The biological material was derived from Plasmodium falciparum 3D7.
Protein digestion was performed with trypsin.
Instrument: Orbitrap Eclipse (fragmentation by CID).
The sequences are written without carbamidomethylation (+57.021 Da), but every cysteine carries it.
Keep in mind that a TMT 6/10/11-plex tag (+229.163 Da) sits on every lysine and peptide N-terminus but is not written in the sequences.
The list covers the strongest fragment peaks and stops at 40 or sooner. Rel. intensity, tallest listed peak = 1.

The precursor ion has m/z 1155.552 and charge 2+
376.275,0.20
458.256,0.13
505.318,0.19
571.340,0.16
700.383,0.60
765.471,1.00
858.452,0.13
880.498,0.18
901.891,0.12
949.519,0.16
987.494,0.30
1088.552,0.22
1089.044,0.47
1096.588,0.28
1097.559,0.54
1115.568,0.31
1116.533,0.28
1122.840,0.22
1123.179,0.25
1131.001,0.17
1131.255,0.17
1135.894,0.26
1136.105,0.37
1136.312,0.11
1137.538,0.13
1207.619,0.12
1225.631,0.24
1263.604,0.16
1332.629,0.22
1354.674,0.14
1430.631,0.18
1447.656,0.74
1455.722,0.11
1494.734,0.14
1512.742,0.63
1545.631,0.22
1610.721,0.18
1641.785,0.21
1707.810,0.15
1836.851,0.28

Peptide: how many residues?
Residue count: 15.

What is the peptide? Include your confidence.
NNLEGTEEFS[+79.9663]DFIEK [99%]

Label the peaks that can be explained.
765.471 y4, 1447.656 b11-H3PO4, 1512.742 y11-H3PO4, 700.383 b4, 987.494 b7, 1836.851 b14-H3PO4, 1096.588 y7-H3PO4, 1116.533 b8, 1225.631 y8-H3PO4, 1332.629 b10-H3PO4, 1545.631 b11, 1641.785 y12-H3PO4, 376.275 y1, 505.318 y2, 880.498 y5, 1610.721 y11, 1263.604 b9, 571.340 b3, 949.519 y6-H3PO4, 1707.810 b13-H3PO4, 1354.674 y9-H3PO4, 458.256 b2, 858.452 b6, 1455.722 y10-H3PO4

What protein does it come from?
Zinc finger protein, putative (PF3D7_0308100, O77322), residues 1450 to 1464.